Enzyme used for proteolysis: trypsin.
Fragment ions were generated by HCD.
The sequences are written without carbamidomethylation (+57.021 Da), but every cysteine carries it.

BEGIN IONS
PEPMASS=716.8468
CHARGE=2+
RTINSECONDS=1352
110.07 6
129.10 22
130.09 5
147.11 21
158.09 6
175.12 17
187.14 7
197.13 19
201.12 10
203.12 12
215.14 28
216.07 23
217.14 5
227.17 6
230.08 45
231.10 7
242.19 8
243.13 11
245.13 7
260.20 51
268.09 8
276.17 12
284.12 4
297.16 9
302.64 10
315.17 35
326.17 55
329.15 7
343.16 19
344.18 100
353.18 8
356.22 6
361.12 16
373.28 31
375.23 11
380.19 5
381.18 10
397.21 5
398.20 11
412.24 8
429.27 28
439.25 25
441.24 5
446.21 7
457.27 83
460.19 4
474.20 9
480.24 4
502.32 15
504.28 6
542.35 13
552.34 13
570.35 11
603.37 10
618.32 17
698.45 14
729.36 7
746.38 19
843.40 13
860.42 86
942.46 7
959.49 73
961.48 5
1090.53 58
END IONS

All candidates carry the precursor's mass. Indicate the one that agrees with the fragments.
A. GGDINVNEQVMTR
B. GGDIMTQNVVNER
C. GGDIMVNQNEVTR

C: GGDIMVNQNEVTR. Matched ions (b and y): 5 for A, 7 for B and 12 for C.

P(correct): 99%
Fragment ions: y1-NH3 158.09; y1 175.12; b3 230.08; y2 276.17; a4 315.17; b4 343.16; y3 375.23; a5 446.21; b5 474.20; y4 504.28; y5 618.32; y6-NH3 729.36; y6 746.38; y7-NH3 843.40; y7 860.42; y8-NH3 942.46; y8 959.49; y9 1090.53